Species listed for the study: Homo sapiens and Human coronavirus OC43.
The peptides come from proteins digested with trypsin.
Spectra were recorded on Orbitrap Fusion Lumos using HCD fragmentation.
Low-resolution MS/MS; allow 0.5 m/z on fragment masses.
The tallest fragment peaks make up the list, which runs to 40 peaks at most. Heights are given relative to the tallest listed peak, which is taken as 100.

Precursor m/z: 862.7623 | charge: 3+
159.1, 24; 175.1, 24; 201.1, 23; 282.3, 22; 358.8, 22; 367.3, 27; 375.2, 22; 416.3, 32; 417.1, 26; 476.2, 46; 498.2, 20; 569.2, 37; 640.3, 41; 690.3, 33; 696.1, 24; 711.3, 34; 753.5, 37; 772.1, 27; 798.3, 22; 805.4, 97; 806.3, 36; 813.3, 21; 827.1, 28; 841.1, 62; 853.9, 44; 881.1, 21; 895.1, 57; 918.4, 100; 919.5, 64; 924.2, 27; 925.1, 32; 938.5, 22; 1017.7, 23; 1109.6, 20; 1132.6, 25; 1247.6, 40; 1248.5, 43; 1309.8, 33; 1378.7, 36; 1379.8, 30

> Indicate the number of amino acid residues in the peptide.
25 residues long.

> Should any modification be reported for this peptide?
Negative.

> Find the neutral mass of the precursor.
Applying (m/z − 1.00728) × 3 yields 2585.265 Da.

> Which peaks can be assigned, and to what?
y1 175.1; y3 375.2; y4 476.2; y6 690.3; y7 805.4; y8 918.4; y9 1017.7; y10 1132.6; y11 1247.6; y12 1378.7; y16++ 895.1; y17++ 938.5; b2 201.1; b6 569.2; b7 640.3; b8 711.3; b9 798.3; y7 isotope 806.3; y8 isotope 919.5; y12 isotope 1379.8

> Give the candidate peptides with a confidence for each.
AESPALAASPNAQMDDVIDTLTSLR 99%

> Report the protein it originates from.
Retrotransposon Gag-like protein 6 (RTL6, Q6ICC9, Homo sapiens), residues 9 to 33.

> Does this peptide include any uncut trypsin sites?
It has none.

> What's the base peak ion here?
mz=918.4; ion=y8; description=the last 8 residues (IDTLTSLR), charge 1+